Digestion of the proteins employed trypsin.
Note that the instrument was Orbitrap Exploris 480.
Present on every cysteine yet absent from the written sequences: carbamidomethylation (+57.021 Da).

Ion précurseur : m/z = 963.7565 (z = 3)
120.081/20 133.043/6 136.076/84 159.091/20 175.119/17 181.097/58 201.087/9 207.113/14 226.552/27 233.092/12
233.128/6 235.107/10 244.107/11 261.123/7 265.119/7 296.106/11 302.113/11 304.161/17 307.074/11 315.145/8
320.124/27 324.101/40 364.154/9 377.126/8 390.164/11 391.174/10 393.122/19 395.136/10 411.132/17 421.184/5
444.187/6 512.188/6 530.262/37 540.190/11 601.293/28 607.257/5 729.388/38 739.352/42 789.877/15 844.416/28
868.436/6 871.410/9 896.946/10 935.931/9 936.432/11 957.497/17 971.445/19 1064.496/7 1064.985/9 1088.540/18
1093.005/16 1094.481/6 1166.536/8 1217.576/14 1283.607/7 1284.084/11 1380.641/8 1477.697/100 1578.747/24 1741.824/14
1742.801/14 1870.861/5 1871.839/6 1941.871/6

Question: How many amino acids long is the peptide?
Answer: 23 residues.

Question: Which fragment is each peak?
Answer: 175.119 y1 +R, 304.161 y2 +E, 530.262 y4 +PE, 601.293 y5 +A, 729.388 y6 +K, 844.416 y7 +D, 957.497 y8 +I, 1088.540 y9 +M, 1217.576 y10 +E, 1380.641 y11 +Y, 1477.697 y12 +P, 739.352 y12++, 1578.747 y13 +T, 789.877 y13++, 1741.824 y14 +Y, 871.410 y14++, 1870.861 y15 +E, 935.931 y15++, 1941.871 y16 +A, 971.445 y16++, 1064.496 y17++ +W, 1093.005 y18++ +G, 1166.536 y19++ +F, 324.101 b2 +YC, 411.132 b3 +S, 393.122 b3-H2O, 540.190 b4-H2O, 296.106 a2, 201.087 int AE, 207.113 int SF-CO, 233.128 int PY-CO, 235.107 int SF, 244.107 int GW, 261.123 int PY, 265.119 int YT, 315.145 int GWA, 377.126 int CSF-H2O, 390.164 int PYE, 391.174 int FGW, 395.136 int CSF, 444.187 int GWAE, 120.081 F immonium, 133.043 C(cam) immonium, 136.076 Y immonium, 159.091 W immonium, 936.432 y15++ 13C

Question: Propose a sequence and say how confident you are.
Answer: YCSFFGWAEYTPYEMIDKAPEER
Certainty: 0.99

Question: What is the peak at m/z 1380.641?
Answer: The signal at m/z 1380.641 corresponds to y11, namely the last 11 residues (YEMIDKAPEER), charge 1+.